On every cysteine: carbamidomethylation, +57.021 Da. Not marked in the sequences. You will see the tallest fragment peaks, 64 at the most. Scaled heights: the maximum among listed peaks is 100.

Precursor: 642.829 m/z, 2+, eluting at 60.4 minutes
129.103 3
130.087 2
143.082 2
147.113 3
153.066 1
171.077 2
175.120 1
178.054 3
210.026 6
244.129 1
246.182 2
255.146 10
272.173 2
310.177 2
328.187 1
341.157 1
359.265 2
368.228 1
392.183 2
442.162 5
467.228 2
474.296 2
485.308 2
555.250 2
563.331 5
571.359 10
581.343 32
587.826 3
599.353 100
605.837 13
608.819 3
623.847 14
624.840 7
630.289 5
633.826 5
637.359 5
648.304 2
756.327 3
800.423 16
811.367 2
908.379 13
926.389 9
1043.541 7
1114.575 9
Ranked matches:
#1 [Acetyl]-GAADKYYDLVK (90%)
Molecular formula: C59H89N13O19
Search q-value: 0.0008
Organism: Chlamydomonas reinhardtii
Observed mass: 1283.643 Da
Fragment matches:
129.10 → y1-H2O
130.09 → y1-NH3
143.08 → a2
147.11 → y1
153.07 → b2-H2O
171.08 → b2
246.18 → y2
310.18 → y5-H2O++
328.19 → internal DLV
359.27 → y3
392.18 → internal YDL
442.16 → internal YYD
467.23 → b5-H2O
474.30 → y4
555.25 → internal YYDL
630.29 → b6-H2O
633.83 → precursor-H2O++
637.36 → y5
648.30 → b6
800.42 → y6
811.37 → b7
908.38 → b8-H2O
926.39 → b8
1043.54 → y8
1114.58 → y9

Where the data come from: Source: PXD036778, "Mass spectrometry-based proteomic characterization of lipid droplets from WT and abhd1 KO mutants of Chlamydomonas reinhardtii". Origin (species): Chlamydomonas reinhardtii. Sample details: material: isolated lipid droplets; treatment: nitrogen starvation; genotype: abhd1-1 knockout. The protein sample was treated with trypsin for digestion. Instrument | Q Exactive HF.